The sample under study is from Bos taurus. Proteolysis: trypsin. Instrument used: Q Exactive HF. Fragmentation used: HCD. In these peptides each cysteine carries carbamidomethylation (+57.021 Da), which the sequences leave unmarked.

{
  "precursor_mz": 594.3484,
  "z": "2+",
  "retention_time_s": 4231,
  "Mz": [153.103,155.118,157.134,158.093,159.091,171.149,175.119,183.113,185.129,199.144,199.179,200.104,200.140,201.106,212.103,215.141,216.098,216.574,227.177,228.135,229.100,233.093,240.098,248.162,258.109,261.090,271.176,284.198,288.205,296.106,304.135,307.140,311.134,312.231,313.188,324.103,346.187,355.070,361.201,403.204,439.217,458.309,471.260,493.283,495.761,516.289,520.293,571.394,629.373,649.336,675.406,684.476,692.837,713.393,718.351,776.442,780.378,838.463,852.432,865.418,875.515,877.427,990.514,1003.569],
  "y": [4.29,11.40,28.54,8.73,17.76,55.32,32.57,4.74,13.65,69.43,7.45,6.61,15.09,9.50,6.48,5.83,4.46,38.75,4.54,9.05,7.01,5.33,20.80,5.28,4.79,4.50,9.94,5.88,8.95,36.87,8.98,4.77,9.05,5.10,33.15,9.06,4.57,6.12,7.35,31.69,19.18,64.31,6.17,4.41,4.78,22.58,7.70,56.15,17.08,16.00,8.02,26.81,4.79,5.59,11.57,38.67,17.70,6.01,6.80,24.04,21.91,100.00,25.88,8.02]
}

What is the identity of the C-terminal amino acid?
Arginine, R.

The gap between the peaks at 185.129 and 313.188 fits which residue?
Spacing 128.059 -> glutamine (Q), residue mass 128.059.

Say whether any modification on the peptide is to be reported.
None.

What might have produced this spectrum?
AIQVFLLGGNR (high)

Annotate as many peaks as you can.
* 157.13 = a2
* 158.09 = y1-17
* 175.12 = y1
* 185.13 = b2
* 228.14 = LGG internal
* 284.20 = LLG internal
* 313.19 = b3
* 346.19 = y3
* 403.20 = y4
* 516.29 = y5
* 629.37 = y6
* 776.44 = y7
* 875.52 = y8
* 1003.57 = y9
Probable co-eluting peptide: VVLPMEMTIR [z=2] - b2 199.14, y2 288.21, b3 312.23, y4 520.29, y5 649.34, y6 780.38, y7 877.43, y8 990.51